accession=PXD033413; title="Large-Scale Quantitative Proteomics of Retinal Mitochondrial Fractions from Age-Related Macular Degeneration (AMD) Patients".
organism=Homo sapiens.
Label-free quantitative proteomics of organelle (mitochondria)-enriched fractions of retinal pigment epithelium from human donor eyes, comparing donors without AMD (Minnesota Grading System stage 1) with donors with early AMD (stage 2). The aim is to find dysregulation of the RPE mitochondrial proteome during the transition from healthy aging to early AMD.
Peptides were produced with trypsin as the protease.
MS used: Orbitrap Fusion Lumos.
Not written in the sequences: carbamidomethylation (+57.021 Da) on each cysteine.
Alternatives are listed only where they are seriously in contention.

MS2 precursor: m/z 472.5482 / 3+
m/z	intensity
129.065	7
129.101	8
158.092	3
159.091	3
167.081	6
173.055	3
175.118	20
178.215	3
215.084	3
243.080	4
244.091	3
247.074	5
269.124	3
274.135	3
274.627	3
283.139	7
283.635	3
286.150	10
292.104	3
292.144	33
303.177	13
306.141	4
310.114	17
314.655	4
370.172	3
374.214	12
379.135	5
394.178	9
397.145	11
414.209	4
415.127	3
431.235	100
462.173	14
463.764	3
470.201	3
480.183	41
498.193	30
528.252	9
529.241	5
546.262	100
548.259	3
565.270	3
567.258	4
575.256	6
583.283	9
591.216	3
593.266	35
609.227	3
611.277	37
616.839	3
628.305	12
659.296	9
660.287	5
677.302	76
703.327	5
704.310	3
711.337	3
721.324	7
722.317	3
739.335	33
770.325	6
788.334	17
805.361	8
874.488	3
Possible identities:
1. DGHSTLQMDGAQR | 0.99
Chemical formula: C55H90N20O22S
Precursor error: -2.2 ppm
Bond coverage: 11 of 12
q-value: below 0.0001
Protein match: Inward rectifier potassium channel 13 (KCNJ13, O60928)
Residues: 24-36
Measured neutral mass: 1414.623 Da
Residues the ladder does not order: D1-G2
Matched peaks:
- y1+, 175.118
- y2+, 303.177
- y3+, 374.214
- y4+, 431.235
- y5+, 546.262
- y6+, 677.302
- y7+, 805.361
- b2+, 173.055
- b3+, 310.114
- b4+, 397.145
- b5+, 498.193
- b6+, 611.277
- b6++, 306.141
- b7+, 739.335
- b7++, 370.172
- y1-NH3+, 158.092
- y2-NH3+, 286.150
- y4-NH3+, 414.209
- y5-H2O+, 528.252
- y6-H2O+, 659.296
- y7-NH3+, 788.334
- y7-H2O++, 394.178
- b3-H2O+, 292.104
- b4-H2O+, 379.135
- b5-H2O+, 480.183
- b6-H2O+, 593.266
- b7-H2O+, 721.324
- a5+, 470.201
- a6+, 583.283
- a7+, 711.337
- internal GA, 129.065
- internal DGA, 244.091
- internal MD, 247.074